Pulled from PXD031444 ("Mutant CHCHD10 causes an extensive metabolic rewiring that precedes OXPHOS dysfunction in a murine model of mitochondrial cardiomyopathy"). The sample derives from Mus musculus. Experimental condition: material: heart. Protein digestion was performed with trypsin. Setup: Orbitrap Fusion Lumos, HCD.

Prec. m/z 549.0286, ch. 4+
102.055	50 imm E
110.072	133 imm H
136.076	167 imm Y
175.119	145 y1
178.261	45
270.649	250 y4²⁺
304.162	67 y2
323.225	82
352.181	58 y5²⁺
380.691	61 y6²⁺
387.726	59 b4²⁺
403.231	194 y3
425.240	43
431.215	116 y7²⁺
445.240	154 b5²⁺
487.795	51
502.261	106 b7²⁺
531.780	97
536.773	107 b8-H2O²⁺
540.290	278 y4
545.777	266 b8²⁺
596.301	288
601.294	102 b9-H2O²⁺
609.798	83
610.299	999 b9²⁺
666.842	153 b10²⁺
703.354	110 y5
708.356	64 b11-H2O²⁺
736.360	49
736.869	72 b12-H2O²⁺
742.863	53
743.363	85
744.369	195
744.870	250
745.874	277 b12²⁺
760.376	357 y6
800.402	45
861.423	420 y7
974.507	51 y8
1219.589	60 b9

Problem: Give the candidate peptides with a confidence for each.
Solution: [TMTpro]-RPTDDGGSEITGYHVER
Chance of being right: 0.99
Lower-ranked matches: none

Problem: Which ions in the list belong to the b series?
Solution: b4, b5, b7, b8, b9, b10 and b12.

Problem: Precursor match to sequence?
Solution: The deviation from the calculated m/z of 549.0268 is +3.2 ppm.

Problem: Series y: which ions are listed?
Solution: y1, y2, y3, y4, y5, y6, y7 and y8.